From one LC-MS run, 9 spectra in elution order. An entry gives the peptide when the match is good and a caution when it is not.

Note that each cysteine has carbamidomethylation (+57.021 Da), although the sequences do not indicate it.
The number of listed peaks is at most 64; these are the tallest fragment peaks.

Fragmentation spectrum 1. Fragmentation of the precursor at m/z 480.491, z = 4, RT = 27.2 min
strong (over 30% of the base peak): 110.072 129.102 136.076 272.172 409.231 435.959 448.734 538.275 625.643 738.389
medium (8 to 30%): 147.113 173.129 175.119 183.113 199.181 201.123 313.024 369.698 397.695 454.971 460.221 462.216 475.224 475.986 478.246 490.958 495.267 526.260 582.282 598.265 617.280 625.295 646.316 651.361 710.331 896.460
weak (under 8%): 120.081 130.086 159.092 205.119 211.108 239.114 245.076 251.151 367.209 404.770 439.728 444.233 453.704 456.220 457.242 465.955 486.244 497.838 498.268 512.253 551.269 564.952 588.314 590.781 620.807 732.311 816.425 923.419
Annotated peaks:
- y_1 +R, 175.119
- y_2 +P, 272.172
- y_3 +H, 409.231
- y_3++, 205.119
- y_4 +E, 538.275
- y_5 +I, 651.361
- y_6 +S, 738.389
- y_6++, 369.698
- y_8 +GT, 896.460
- y_8++, 448.734
- y_9++ +V, 498.268
- b_3 +KTH, 367.209
- b_4 +Q, 495.267
- b_7++ +PSD, 397.695
- b_8 +E, 923.419
- b_8++, 462.216
- b_11++ +VGT, 590.781
- y_8-H2O++, 439.728
- b_4-NH3, 478.246
- b_8-NH3++, 453.704
- b_12-H2O++, 625.295
- prec-NH3++++, 475.986
- internal SI-CO, 173.129
- internal SI-H2O, 183.113
- internal SI, 201.123
- internal TH, 239.114
- internal DE, 245.076
- imm. H, 110.072
Candidate: KTHQPSDEVGTSIEHPR with an M+1 precursor [very likely, 90%]

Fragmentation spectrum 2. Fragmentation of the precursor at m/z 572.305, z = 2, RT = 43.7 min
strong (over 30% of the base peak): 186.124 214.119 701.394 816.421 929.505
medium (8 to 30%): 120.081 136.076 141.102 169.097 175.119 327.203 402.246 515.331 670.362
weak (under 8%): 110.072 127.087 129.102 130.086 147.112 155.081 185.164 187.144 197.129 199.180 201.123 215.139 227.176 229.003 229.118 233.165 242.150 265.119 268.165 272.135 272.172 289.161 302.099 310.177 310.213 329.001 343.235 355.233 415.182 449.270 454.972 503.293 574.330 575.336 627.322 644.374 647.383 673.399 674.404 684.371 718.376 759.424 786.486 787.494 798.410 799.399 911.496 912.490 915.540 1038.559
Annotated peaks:
- y_1 +R, 175.119
- y_2 +N, 289.161
- y_3 +L, 402.246
- y_4 +L, 515.331
- y_5 +E, 644.374
- y_6 +G, 701.394
- y_7 +D, 816.421
- y_8 +L, 929.505
- b_2 +NV, 214.119
- b_3 +L, 327.203
- y_2-NH3, 272.135
- y_6-NH3, 684.371
- y_7-H2O, 798.410
- y_7-NH3, 799.399
- y_8-H2O, 911.496
- b_3-NH3, 310.177
- a_2, 186.124
- internal LL-CO, 199.180
- internal LD-CO, 201.123
- internal LL, 227.176
- internal LD, 229.118
- internal DGE, 302.099
- internal LDGE, 415.182
Candidate: NVLDGELLNR with an M+1 precursor [very likely, 90%]

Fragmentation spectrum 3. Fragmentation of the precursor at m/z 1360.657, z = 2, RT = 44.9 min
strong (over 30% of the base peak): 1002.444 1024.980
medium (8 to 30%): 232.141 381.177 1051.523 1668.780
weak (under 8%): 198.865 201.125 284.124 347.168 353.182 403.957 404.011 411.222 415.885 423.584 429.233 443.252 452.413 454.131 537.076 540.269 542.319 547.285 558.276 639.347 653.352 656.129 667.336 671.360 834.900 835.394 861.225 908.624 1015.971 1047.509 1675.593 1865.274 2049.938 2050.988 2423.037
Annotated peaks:
- y_2 +GR, 232.141
- y_3 +D, 347.168
- y_5 +TV, 547.285
- y_9, 1002.444
- y_16, 1668.780
- y_16++, 834.900
- y_20++, 1024.980
- b_4, 429.233
- b_5 +L, 542.319
- b_6 +E, 671.360
- b_10, 1051.523
- y_20-H2O++, 1015.971
- b_4-H2O, 411.222
- b_6-H2O, 653.352
- internal SL, 201.125
- internal PGE, 284.124
- internal EPPG, 381.177
Candidate: LLDSLEPPGEPGPSTNIPENDTVDGR with an M+1 precursor [very likely, 90%]

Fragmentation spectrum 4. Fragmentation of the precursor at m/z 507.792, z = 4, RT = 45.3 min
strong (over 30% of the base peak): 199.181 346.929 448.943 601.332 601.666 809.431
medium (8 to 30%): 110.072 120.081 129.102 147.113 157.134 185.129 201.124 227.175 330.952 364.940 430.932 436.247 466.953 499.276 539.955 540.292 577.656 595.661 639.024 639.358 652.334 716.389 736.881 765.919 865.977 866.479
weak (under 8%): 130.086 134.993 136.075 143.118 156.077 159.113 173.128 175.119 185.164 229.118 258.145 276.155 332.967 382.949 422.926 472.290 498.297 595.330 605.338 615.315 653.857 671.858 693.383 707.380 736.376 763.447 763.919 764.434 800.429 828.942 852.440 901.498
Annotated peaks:
- y_1 +K, 147.113
- y_2 +E, 276.155
- y_10++, 652.334
- y_11++ +K, 716.389
- y_12++ +V, 765.919
- y_13++ +S, 809.431
- y_13+++, 539.955
- y_14++ +L, 865.977
- y_14+++, 577.656
- y_15++ +A, 901.498
- y_15+++, 601.332
- y_16+++ +I, 639.024
- b_2 +II, 227.175
- y_1-H2O, 129.102
- y_1-NH3, 130.086
- y_2-H2O, 258.145
- y_11-H2O++, 707.380
- y_13-H2O++, 800.429
- a_2, 199.181
- imm. H, 110.072
- imm. Y, 136.075
- y_13+++ 13C, 540.292
- y_15+++ 13C, 601.666
- y_16+++ 13C, 639.358
- y_14++ 13C, 866.479
Candidate: IIALSVKIRSYEEHLEK [near certain, 99%]

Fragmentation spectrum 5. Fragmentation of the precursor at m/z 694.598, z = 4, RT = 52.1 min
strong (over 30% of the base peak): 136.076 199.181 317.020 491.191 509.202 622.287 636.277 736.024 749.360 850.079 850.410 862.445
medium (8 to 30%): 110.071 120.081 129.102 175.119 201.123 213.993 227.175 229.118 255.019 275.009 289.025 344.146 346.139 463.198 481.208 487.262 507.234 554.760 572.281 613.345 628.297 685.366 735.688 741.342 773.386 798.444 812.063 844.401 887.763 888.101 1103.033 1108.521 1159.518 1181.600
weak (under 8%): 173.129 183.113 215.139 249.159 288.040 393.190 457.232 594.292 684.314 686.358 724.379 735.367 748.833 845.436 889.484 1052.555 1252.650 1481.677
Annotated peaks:
- y_1 +R, 175.119
- y_4 +YKF, 613.345
- y_6 +YL, 889.484
- y_7 +Y, 1052.555
- y_8 +E, 1181.600
- y_9 +A, 1252.650
- y_17+++, 736.024
- y_19+++ +N[+0.9840]I, 812.063
- y_20+++ +D, 850.410
- y_21+++ +I, 888.101
- b_2 +LI, 227.175
- b_4 +DN[+0.9840], 457.232
- a_2, 199.181
- internal IDN[+0.9840], 344.146
- imm. H, 110.071
- imm. F, 120.081
- imm. Y, 136.076
Candidate: LIDN[+0.9840]ISSREEIDHAEYYLYKFR [toss-up, 60%]; else LIDNISSREEIDHAEYYLYKFR with an M+1 precursor [long shot, 35%]
A deamidated peptide is hard to tell from a heavier isotope of the unmodified one.

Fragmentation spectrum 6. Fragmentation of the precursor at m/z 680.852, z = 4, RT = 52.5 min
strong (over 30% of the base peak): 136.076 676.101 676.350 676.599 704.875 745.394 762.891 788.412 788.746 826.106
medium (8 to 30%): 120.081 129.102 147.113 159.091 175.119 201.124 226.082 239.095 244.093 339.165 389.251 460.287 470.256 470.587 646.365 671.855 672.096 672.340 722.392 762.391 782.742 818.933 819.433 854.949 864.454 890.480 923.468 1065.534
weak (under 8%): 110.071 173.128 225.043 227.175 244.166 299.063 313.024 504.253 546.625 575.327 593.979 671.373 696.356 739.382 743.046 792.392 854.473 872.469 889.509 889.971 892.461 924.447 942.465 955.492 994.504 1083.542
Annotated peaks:
- y_1 +R, 175.119
- y_3 +IT, 389.251
- y_4 +A, 460.287
- y_5 +W, 646.365
- y_7 +YN, 923.468
- y_11++, 704.875
- y_11+++, 470.256
- y_12++ +D, 762.391
- y_13++ +L, 818.933
- y_15++ +AA, 889.971
- y_19+++, 745.394
- y_20+++ +E, 788.412
- y_21+++ +L, 826.106
- b_2 +EN, 244.093
- b_10, 1083.542
- y_11-NH3++, 696.356
- b_2-H2O, 226.082
- b_3-H2O, 339.165
- b_8-NH3, 924.447
- b_9-H2O, 994.504
- b_10-H2O, 1065.534
- prec-H2O++++, 676.101
- prec-NH3++++, 676.350
- imm. Y, 136.076
- imm. W, 159.091
- y_11+++ 13C, 470.587
- prec-NH3++++ 13C, 676.599
- y_12++ 13C, 762.891
- y_20+++ 13C, 788.746
- y_13++ 13C, 819.433
- y_15++ 13C, 890.480
Candidate: ENLEARVEAALDSRKNYNWAITR with an M+1 precursor [very likely, 90%]

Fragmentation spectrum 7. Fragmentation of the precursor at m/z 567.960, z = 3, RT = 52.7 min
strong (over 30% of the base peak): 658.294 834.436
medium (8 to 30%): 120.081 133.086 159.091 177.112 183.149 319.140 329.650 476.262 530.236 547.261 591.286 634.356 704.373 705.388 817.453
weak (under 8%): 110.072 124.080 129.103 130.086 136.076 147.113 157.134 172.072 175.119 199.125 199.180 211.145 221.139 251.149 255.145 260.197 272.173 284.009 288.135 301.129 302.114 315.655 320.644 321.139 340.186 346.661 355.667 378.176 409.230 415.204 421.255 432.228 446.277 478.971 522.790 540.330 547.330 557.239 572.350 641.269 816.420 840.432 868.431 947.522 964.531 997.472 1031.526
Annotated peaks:
- y_1 +K, 147.113
- y_2 +L, 260.197
- y_3 +W, 446.277
- y_5 +ST, 634.356
- y_6 +A, 705.388
- y_7 +E, 834.436
- y_8 +L, 947.522
- y_9++ +P, 522.790
- b_4, 530.236
- b_5 +Q, 658.294
- b_5++, 329.650
- b_6++ +P, 378.176
- b_7 +L, 868.431
- b_8 +E, 997.472
- y_1-H2O, 129.103
- y_1-NH3, 130.086
- y_7-H2O, 816.420
- b_5-NH3, 641.269
- b_5-H2O++, 320.644
- b_5-NH3++, 321.139
- a_7, 840.432
- internal PL-CO, 183.149
- internal PL, 211.145
- internal TW, 288.135
- internal PLE, 340.186
- internal RFDQ, 547.261
- imm. F, 120.081
- imm. W, 159.091
Candidate: [-17.0265]-QRFDQPLEASTWLK [near certain, 99%]

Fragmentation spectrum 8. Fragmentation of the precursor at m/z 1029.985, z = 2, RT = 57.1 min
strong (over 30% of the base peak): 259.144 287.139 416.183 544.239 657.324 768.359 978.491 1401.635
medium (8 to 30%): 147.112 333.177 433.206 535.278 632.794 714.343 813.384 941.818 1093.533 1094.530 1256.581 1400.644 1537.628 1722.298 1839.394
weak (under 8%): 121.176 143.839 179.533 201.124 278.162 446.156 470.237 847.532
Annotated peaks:
- y_1 +K, 147.112
- y_3 +GE, 333.177
- y_4 +H, 470.237
- y_7 +PNS, 768.359
- y_9 +PL, 978.491
- y_10 +D, 1093.533
- y_11 +Y, 1256.581
- y_13 +GS, 1400.644
- y_13 13C, 1401.635
Candidate: [+42.0106]-FVEQLGSYDPLPNSHGEK [very likely, 90%]

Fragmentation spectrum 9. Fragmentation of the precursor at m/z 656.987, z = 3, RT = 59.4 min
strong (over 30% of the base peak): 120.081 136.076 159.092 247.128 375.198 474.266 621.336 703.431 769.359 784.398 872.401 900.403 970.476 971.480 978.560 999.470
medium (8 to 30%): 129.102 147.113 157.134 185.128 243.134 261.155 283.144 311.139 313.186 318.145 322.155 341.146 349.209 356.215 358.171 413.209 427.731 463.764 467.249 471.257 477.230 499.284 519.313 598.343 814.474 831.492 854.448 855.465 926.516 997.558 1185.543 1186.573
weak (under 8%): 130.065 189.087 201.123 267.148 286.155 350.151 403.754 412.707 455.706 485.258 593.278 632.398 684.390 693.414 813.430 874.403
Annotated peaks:
- y_1 +K, 147.113
- y_2 +N, 261.155
- y_3 +N, 375.198
- y_4 +V, 474.266
- y_5 +F, 621.336
- y_6 +Y, 784.398
- y_7 +W, 970.476
- b_2 +ST, 189.087
- b_7, 769.359
- b_8 +M, 900.403
- b_9 +V, 999.470
- b_10 +W, 1185.543
- b_10++, 593.278
- y_1-H2O, 129.102
- y_3-NH3, 358.171
- y_7-NH3++, 477.230
- a_8, 872.401
- a_9, 971.480
- internal YF-CO, 283.144
- internal VW, 286.155
- internal YF, 311.139
- internal WY-CO, 322.155
- internal WY, 350.151
- imm. F, 120.081
- imm. Y, 136.076
- imm. W, 159.092
Candidate: STRYFGGMVWYFVNNK [near certain, 99%]

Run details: Material from Homo sapiens was analysed. Proteolysis: trypsin. MS2 fragmentation method: HCD.